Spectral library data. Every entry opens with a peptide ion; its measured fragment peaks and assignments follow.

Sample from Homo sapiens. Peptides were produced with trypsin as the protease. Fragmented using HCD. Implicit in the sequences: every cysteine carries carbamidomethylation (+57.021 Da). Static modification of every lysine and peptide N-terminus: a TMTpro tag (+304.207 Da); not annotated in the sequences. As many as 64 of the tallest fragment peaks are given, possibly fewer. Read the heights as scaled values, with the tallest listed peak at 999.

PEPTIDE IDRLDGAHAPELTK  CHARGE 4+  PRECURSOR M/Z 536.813
110.071/999 [immonium H]
136.075/131
141.102/51 [internal-AP-CO]
169.097/54 [internal-AP]
175.119/62
199.107/305 [internal-PE-CO]
227.102/400 [internal-PE]
230.170/90
298.140/35 [internal-APE]
305.215/71 [tag ion]
340.186/91 [internal-PEL]
385.558/197
388.287/41
394.890/181 [b8 3+]
401.286/36
406.262/46
409.236/36
418.299/56 [b1]
418.569/57 [b9 3+]
437.272/60 [y5-H2O 2+]
446.277/50 [y5 2+]
451.320/457 [y1]
459.272/175 [b5 2+]
472.323/73
484.602/47
487.783/98 [b6 2+]
493.933/65 [b11 3+]
509.303/296
523.301/740 [b7 2+]
531.815/33
533.324/55 [b2]
551.365/36
552.367/632 [y2]
569.833/36
577.832/533
582.825/36 [b8-H2O 2+]
583.321/44 [b8-NH3 2+]
591.330/45
591.830/862 [b8 2+]
609.382/54
613.351/121
627.348/457 [b9 2+]
665.451/322 [y3]
710.431/33
711.430/39
726.398/35
734.400/84
740.395/76 [b11 2+]
776.482/78 [y4-H2O]
794.492/146 [y4]
891.551/80 [y5]
911.567/53
916.579/34
917.571/39
998.533/40
999.536/57
1017.598/63 [a7]
1025.529/34
1026.527/36
1027.536/47
1028.557/59
1045.594/95 [b7]
1070.578/34
1098.568/37
Reliability: very strong, 99%

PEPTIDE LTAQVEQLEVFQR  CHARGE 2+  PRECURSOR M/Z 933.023
110.071/66
120.081/62 [immonium F]
136.075/43
158.092/42 [y1-NH3]
175.119/257 [y1]
189.549/39
230.171/97
233.181/74
286.151/42 [y2-NH3]
305.215/205 [tag ion]
376.252/44
376.288/70
390.305/144 [a1]
404.283/92
418.300/232 [b1]
433.218/42 [y3-NH3]
450.246/39 [y3]
451.320/53
519.309/190
519.348/75 [b2]
549.313/181 [y4]
590.385/68 [b3]
666.379/123
718.442/171 [b4]
791.437/51 [y6]
805.411/39
817.510/91 [b5]
822.445/40
859.497/221
919.496/87 [y7]
920.500/109
924.514/80 [precursor-NH3 2+]
946.555/69 [b6]
947.554/70 [b6 iso1]
1007.520/41
1048.538/53 [y8]
1049.547/71
1075.615/45
1147.602/45 [y9]
1148.609/83
1199.637/78
1200.637/187
1276.668/72
1317.742/55
1346.703/155 [y11]
1347.704/514
1404.729/38
1447.746/75 [y12]
1448.751/292
1462.732/91
1561.830/73
1633.864/90
1636.872/49
1660.879/47
1686.875/62
1687.876/181
1693.891/59
1703.907/289
1704.902/869
1705.902/999
1708.905/282
1710.908/383
1733.892/38
1734.895/46
Reliability: very strong, 99%

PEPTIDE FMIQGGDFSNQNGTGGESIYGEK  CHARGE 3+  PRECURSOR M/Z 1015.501
115.050/51 [internal-GG]
120.081/433 [immonium F]
136.075/82 [immonium Y]
159.076/36 [internal-GT]
173.128/45
187.071/36 [internal-GE]
198.087/41
202.082/35 [internal-SN]
226.082/80 [internal-GGE-H2O]
230.077/42 [internal-GGD]
230.171/75
233.181/51
235.107/43 [internal-FS]
243.109/91 [internal-NQ]
244.093/52 [internal-GGE]
256.092/40
295.103/55
305.215/122 [tag ion]
313.114/59
340.125/44
341.108/41
358.135/71 [internal-QGGD]
384.150/41
388.289/52
424.289/78 [a1]
451.321/490 [y1]
452.284/388 [b1]
555.329/49 [a2]
580.364/190 [y2]
583.324/603 [b2]
637.385/980 [y3]
668.414/100 [a3]
696.408/639 [b3]
713.434/37
765.374/51
765.874/71
782.435/37 [y4-H2O]
796.473/49 [a4]
800.448/999 [y4]
824.466/482 [b4]
881.487/130 [b5]
913.532/145 [y5]
938.509/102 [b6]
1000.564/222 [y6]
1036.512/36 [b7-NH3]
1053.536/446 [b7]
1054.538/459 [b7 iso1]
1129.608/47 [y7]
1172.607/60 [a8]
1173.613/71 [a8 iso1]
1186.626/69 [y8]
1187.628/69 [y8 iso1]
1200.603/166 [b8]
1201.607/200 [b8 iso1]
1243.648/114 [y9]
1244.652/120 [y9 iso1]
1270.624/45
1287.635/93 [b9]
1288.639/135 [b9 iso1]
1384.681/46 [y11-NH3]
1385.665/39
1401.693/96
1402.692/160
1530.740/59
Reliability: very strong, 99%

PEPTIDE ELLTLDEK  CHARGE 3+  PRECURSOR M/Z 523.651
120.081/47
141.138/21
143.118/15
152.107/15
169.133/24
175.118/19
181.060/29
183.112/27
185.055/17
187.144/264 [internal-LT-CO]
194.647/19
197.128/56 [internal-LT-H2O]
201.123/43 [internal-LD-CO]
215.139/107 [internal-LT]
217.081/84 [internal-DE-CO]
226.163/18 [y1 2+]
229.118/72 [internal-LD]
230.170/69
232.177/23
233.180/34
245.076/57 [internal-DE]
281.679/59 [y2-H2O 2+]
300.669/19
305.214/124 [tag ion]
310.213/19
322.188/19
330.165/64 [internal-TLD]
358.237/24
372.234/50
381.240/69
388.288/47
406.262/57 [a1]
414.779/76
433.252/19
434.257/596 [b1]
451.320/546 [y1]
452.283/35
515.261/15
519.346/118 [a2]
529.330/25 [b2-H2O]
546.340/29
547.340/999 [b2]
562.351/116 [y2-H2O]
572.315/20
576.369/19
580.362/362 [y2]
581.322/29
581.373/64
632.428/103 [a3]
660.424/617 [b3]
677.377/75 [y3-H2O]
694.386/17
695.388/542 [y3]
706.368/35
710.368/59
717.437/81
723.435/15
733.476/41 [a4]
743.460/445 [b4-H2O]
761.471/317 [b4]
790.463/16 [y4-H2O]
808.473/67 [y4]
909.514/19 [y5]
989.588/20 [b6]
Reliability: very strong, 99%

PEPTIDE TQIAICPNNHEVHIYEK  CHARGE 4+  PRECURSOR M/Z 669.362
110.071/436 [immonium H]
116.016/41
136.075/78 [immonium Y]
157.133/52
212.102/50 [internal-PN]
230.172/37
232.140/44
233.181/40
258.659/88
267.665/51
305.215/65 [tag ion]
324.207/121
326.145/47 [internal-PNN]
335.228/36
359.726/87
366.177/49 [internal-HEV]
388.253/46
406.263/137 [b1]
414.690/39
419.258/37
423.290/48
435.209/38
451.321/249 [y1]
463.202/46 [internal-PNNH]
495.198/36 [internal-NNHE]
506.327/46 [a2]
516.311/56 [b2-H2O]
533.317/43
534.322/999 [b2]
562.354/37 [y2-H2O]
575.219/35
580.363/254 [y2]
592.245/146 [internal-PNNHE]
619.411/95 [a3]
647.407/534 [b3]
680.374/34
690.448/50 [a4]
691.313/124 [internal-PNNHEV]
718.443/865 [b4]
735.250/35
743.427/534 [y3]
752.275/47
791.901/67 [b11 2+]
792.402/113 [b11 2+ iso1]
800.377/50
828.371/121
831.526/257 [b5]
833.430/37 [y11-H2O 2+]
833.930/54 [y11-NH3 2+]
841.436/45 [b12 2+]
841.937/90 [b12 2+ iso1]
842.441/182 [y11 2+]
842.942/244 [y11 2+ iso1]
851.343/52
856.511/180 [y4]
913.946/36 [y12-NH3 2+]
914.450/61 [y12-NH3 2+ iso1]
922.956/69
941.454/54
988.404/35
991.557/65 [b6]
993.569/207 [y5]
1092.638/80 [y6]
1523.739/51
Reliability: very strong, 99%